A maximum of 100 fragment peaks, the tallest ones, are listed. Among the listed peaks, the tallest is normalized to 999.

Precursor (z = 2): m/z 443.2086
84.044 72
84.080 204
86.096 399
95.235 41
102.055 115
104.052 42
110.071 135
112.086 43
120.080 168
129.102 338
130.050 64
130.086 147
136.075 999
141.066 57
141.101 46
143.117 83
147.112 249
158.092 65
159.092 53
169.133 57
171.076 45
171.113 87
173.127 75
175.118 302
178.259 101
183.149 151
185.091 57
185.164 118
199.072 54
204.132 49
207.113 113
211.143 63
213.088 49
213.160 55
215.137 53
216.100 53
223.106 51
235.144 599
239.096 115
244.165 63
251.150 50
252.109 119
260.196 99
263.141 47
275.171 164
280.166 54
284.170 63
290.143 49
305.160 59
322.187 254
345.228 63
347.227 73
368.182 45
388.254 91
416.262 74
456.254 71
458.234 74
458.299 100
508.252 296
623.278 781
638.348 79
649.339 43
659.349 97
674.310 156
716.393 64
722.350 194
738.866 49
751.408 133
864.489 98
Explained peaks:
175.118 y1+
322.187 y2+
508.252 y4+
623.278 y5+
722.350 y6+
263.141 b2+
158.092 y1-NH3+
305.160 y2-NH3+
235.144 a2+
84.044 immonium E-H2O
102.055 immonium E
112.086 immonium R-NH3
120.080 immonium F
136.075 immonium Y
First choice: YVDGEFR (fairly confident, 95%)
Calculated mass: 884.4028 Da | Cleavages seen: 5 of 6 | Observed mass: 884.403 Da | Residues the ladder does not order: G4-E5

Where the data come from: Peptides were generated by digestion with trypsin. The fragmentation method was HCD.